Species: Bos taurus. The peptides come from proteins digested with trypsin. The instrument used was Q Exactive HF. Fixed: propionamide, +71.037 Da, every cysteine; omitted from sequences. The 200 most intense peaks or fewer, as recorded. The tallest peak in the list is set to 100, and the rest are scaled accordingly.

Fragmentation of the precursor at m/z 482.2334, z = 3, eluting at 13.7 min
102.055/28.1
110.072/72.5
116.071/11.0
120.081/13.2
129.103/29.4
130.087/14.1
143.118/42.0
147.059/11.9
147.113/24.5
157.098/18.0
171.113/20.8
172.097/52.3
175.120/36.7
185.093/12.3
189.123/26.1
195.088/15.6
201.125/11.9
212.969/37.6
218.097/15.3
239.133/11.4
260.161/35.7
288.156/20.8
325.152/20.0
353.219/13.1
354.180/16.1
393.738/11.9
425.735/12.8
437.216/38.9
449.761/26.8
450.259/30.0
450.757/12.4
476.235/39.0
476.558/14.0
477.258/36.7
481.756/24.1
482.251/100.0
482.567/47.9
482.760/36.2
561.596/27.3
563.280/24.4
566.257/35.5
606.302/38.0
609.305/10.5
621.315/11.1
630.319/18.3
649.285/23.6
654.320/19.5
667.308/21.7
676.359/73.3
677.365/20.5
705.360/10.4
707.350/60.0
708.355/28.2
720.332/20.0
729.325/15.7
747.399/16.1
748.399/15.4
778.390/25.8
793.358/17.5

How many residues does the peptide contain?
It contains 12 residues.

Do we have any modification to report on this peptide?
No modifications to list.

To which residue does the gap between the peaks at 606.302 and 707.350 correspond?
The peaks are 101.048 apart, matching threonine (T) with residue mass 101.048.

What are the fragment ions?
110.072 is imm. H | 707.350 is y5 | 143.118 is internal GL-CO | 476.235 is prec-H2O³⁺ | 437.216 is b4 | 606.302 is y4 | 175.120 is y1 | 477.258 is y3 | 566.257 is b5 | 708.355 is y5 iso1 | 102.055 is imm. E | 778.390 is y6 | 667.308 is b6 | 171.113 is internal GL | 720.332 is b7-H2O | 325.152 is b6-H2O²⁺ | 654.320 is y11²⁺ | 354.180 is y5²⁺ | 195.088 is b2 | 476.558 is prec-NH3³⁺ | 239.133 is y3²⁺

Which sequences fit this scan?
1. HGLEETATECKR, 99%

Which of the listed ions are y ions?
y1, y3, y4, y5, y6 and y11.

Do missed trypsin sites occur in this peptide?
Missed sites: 1, after K11.

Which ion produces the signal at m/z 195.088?
Assignment for m/z 195.088: b2, i.e. the first 2 residues (HG), charge 1+.